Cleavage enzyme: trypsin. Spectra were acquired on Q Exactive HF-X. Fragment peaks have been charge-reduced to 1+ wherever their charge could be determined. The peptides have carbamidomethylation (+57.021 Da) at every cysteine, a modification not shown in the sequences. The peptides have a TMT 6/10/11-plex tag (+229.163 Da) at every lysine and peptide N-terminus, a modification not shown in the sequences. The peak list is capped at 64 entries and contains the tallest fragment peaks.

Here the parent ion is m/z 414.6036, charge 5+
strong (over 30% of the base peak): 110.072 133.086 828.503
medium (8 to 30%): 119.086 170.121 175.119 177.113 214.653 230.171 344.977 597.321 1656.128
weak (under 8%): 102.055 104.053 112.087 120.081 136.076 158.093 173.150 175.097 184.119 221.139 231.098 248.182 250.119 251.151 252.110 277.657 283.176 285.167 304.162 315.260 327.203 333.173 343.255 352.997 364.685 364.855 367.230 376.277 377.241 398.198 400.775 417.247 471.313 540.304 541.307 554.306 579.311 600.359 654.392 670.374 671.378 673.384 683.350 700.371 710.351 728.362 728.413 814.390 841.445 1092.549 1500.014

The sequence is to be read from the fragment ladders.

The precursor sits at m/z 414.6036 with charge 5+, so the neutral mass is 2067.982 Da.

From the C-terminus, the y series, with water plus one proton (19.018) as its origin:
y1 175.119: +156.101 = R
y2 304.162: +129.043 = E
y3 417.247: +113.085 = L/I
y4 554.306: +137.059 = H
y5 683.350: +129.044 = E
y6 814.390: +131.040 = M
Last y ion to MH+: 1254.60 = an unresolved gap

b series | from N-terminus | start H+ (1.007):
b1 367.230: +366.223 = H with the terminal +229.16
b3 597.321: +230.091 = perhaps E + T, or M + V (order unknown)
b4 728.362: +131.041 = M
b5 841.445: +113.083 = L/I
b7 1092.549: +251.104 = perhaps H + N (order unknown)

The complement of y 814.390 lies 163.06 from b 1092.549: Y

Putting the steps together: H[gap 230.091]ML[gap 251.104]YMEHLER. This is not a full sequence. Read L as L or I.

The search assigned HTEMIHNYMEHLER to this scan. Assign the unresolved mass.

TE accounts for the 230.091 gap (calc. 230.090).
HN accounts for the 251.104 gap (calc. 251.102).
The whole peptide comes to 2067.982 Da, against 2067.982 measured.

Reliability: 99%
Annotation: 175.12 (y1), 304.16 (y2), 417.25 (y3), 554.31 (y4), 277.66 (y4++), 683.35 (y5), 814.39 (y6), 367.23 (b1), 184.12 (b1++), 597.32 (b3), 728.36 (b4), 364.69 (b4++), 841.45 (b5), 1092.55 (b7), 364.86 (b7+++), 158.09 (y1-NH3), 333.17 (y5-H2O++), 579.31 (b3-H2O), 710.35 (b4-H2O), 700.37 (a4), 102.06 (immonium E), 104.05 (immonium M), 110.07 (immonium H), 112.09 (immonium R-NH3), 136.08 (immonium Y), 230.17 (whole tag)